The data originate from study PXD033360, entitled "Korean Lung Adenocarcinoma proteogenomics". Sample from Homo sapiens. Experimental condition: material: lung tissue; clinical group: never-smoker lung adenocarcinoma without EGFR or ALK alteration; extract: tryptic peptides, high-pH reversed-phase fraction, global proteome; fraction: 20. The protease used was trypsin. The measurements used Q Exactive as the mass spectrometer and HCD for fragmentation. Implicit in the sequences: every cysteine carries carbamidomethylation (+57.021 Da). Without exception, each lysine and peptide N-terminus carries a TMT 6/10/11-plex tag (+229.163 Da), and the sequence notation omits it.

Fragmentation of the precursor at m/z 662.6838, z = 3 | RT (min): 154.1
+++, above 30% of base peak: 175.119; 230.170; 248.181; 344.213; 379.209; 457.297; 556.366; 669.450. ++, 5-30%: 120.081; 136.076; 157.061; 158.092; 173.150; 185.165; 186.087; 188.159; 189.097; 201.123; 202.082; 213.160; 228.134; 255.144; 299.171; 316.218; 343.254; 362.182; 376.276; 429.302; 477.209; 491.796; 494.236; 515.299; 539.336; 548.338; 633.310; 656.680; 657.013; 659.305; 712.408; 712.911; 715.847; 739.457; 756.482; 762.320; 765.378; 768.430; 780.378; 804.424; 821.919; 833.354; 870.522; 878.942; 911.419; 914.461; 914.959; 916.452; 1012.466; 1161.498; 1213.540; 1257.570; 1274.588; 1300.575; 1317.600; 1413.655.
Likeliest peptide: NIVLSGGSTMFRDFGR
Confidence: 99%
Chemical formula: C84[13C]4H141N24[15N]O25S
Calculated mass: 1985.0356 Da
Mass error: -3.0 ppm
Explained intensity: 73%
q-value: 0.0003
Protein match: Actin-related protein 3 (ACTR3, P61158)
Organism: Homo sapiens
Precursor neutral mass: 1985.030 Da
Peaks accounted for: 175.119 = y1 | 379.209 = y3 | 494.236 = y4 | 1317.600 = y12 | 659.305 = y12(2+) | 715.847 = y13(2+) | 765.378 = y14(2+) | 821.919 = y15(2+) | 344.213 = b1 | 457.297 = b2 | 556.366 = b3 | 669.450 = b4 | 756.482 = b5 | 870.522 = b7 | 804.424 = b13(2+) | 158.092 = y1-NH3 | 362.182 = y3-NH3 | 477.209 = y4-NH3 | 633.310 = y5-NH3 | 780.378 = y6-NH3 | 911.419 = y7-NH3 | 1012.466 = y8-NH3 | 1213.540 = y11-NH3 | 1300.575 = y12-NH3 | 1413.655 = y13-NH3 | 539.336 = b3-NH3 | 739.457 = b5-NH3 | 316.218 = a1 | 429.302 = a2 | 656.680 = prec-H2O(3+) | 657.013 = prec-NH3(3+) | 185.165 = internal IV-CO | 201.123 = internal LS | 202.082 = internal SGG | 213.160 = internal IV | 120.081 = imm(F) | 230.170 = tag ion